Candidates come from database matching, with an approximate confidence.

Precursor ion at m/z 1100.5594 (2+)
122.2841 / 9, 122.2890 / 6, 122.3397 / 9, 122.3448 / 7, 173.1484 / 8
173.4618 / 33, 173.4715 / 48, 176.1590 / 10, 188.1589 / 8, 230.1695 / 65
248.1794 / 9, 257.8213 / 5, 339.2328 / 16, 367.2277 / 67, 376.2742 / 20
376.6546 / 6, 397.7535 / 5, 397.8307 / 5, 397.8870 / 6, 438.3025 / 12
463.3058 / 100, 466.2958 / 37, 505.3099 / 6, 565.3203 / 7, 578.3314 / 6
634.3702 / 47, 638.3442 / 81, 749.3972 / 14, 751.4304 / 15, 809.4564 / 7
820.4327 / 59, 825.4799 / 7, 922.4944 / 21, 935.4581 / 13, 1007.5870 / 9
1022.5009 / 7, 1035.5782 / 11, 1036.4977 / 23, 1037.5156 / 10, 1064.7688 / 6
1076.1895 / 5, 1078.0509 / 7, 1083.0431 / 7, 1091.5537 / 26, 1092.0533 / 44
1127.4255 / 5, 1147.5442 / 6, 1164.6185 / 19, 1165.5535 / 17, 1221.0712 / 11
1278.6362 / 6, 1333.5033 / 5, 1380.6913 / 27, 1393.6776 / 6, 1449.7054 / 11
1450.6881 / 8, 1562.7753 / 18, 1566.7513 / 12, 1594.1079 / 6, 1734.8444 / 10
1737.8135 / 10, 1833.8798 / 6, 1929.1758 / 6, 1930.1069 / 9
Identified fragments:
m/z 376.2742: y(1) +K[+229.1629]
m/z 463.3058: y(2) +S
m/z 634.3702: y(4) +GN
m/z 749.3972: y(5) +N[+0.9840]
m/z 820.4327: y(6) +A
m/z 935.4581: y(7) +D
m/z 1036.4977: y(8) +T
m/z 1165.5535: y(9) +E
m/z 1278.6362: y(10) +I
m/z 1449.7054: y(12) +GN
m/z 1562.7753: y(13) +L
m/z 1734.8444: y(15) +GD
m/z 1833.8798: y(16) +V
m/z 367.2277: b(1) +[+229.1629]-H
m/z 466.2958: b(2) +V
m/z 638.3442: b(4) +GD
m/z 751.4304: b(5) +L
m/z 922.4944: b(7) +GN
m/z 1035.5782: b(8) +I
m/z 1164.6185: b(9) +E
m/z 1380.6913: b(11) +TD
m/z 1566.7513: b(13) +AN[+0.9840]
m/z 1737.8135: b(15) +GN
m/z 1147.5442: y(9)-18
m/z 505.3099: b(3)-18
m/z 339.2328: a(1)
m/z 438.3025: a(2)
m/z 1007.5870: a(8)
m/z 1091.5537: prec-18^2
m/z 1092.0533: prec-17^2
m/z 230.1695: intact tag
Best hit: [+229.1629]-HVGDLGNIETDAN[+0.9840]GNSK[+229.1629] (confidence 0.98)
Mods: a TMT 6/10/11-plex tag on the N-terminus, deamidation on N13 and a TMT 6/10/11-plex tag on K17; Calculated mass: 2199.1173 Da; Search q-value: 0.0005; From protein: Superoxide dismutase [Cu-Zn] (CTHT_0013440, G0S1F8); Position in protein: 81-97; Order not shown by the fragments: G3-D4, G6-N7, G14-N15

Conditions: The specimen is from Thermochaetoides thermophila. The sample: strain: CGMCC 3.17990; material: mycelium; medium: CCM medium; time: 3 days growth; temperature: 30, 50 and 55 °C mixed in one TMT set; fraction: 4. Proteins were cut into peptides with trypsin. Instrument: Q Exactive Plus (fragmentation by HCD).